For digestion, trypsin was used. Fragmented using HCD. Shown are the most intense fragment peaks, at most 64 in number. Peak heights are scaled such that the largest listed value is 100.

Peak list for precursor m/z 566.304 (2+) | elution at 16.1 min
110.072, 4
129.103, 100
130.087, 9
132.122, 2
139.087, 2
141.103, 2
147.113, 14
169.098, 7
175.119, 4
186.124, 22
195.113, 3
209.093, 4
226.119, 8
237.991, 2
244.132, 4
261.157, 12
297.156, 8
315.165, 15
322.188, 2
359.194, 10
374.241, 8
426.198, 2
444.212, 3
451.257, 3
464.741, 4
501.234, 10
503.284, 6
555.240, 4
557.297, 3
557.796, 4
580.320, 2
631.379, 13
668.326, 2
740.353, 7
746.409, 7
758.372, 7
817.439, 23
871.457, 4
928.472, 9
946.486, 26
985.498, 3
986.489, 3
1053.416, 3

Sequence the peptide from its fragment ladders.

The precursor has m/z 566.304 and charge 2+, which gives a neutral mass of 1130.593 Da.

Take water plus a proton (19.018) as the start and read the y series from the C-terminus:
y1 147.113: +128.095 = K
y2 261.157: +114.044 = N
y3 374.241: +113.084 = L/I
y4 503.284: +129.043 = E
y5 631.379: +128.095 = K
y6 746.409: +115.030 = D
y7 817.439: +71.030 = A
y8 946.486: +129.047 = E
Mass difference, last y ion to MH+: 185.11 = possibly G + K

b fragments, read from the N-terminus, starting with one proton (1.007):
b2 186.124: +185.117 = possibly G + K
b3 315.165: +129.041 = E
b ion 501.234: +186.069 = possibly W, or A + D, or E + G
b ion 758.372: +257.138 = possibly E + K, or R + T
b ion 871.457: +113.085 = L/I
b ion 985.498: +114.041 = N
Step from the final b ion to the whole peptide (MH+ - H2O): 128.09 = K

Putting the steps together: {185.117}EADKELNK. This is not a full sequence. Leu and Ile weigh the same, so both are written L.

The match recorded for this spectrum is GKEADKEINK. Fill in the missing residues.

GK weighs 185.116, for the gap of 185.117.
The whole peptide comes to 1130.593 Da, against 1130.593 measured.

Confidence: 99%
Labelled peaks: y1+ 147.113 | y2+ 261.157 | y3+ 374.241 | y4+ 503.284 | y5+ 631.379 | y6+ 746.409 | y7+ 817.439 | y8+ 946.486 | b2+ 186.124 | b3+ 315.165 | b5+ 501.234 | b7+ 758.372 | b8+ 871.457 | b9+ 985.498 | y1-H2O+ 129.103 | y1-NH3+ 130.087 | y2-NH3+ 244.132 | y8-H2O+ 928.472 | y8-H2O++ 464.741 | b2-NH3+ 169.098 | b3-H2O+ 297.156 | b7-H2O+ 740.353 | prec-H2O++ 557.297 | prec-NH3++ 557.796 | int. KEAD 444.212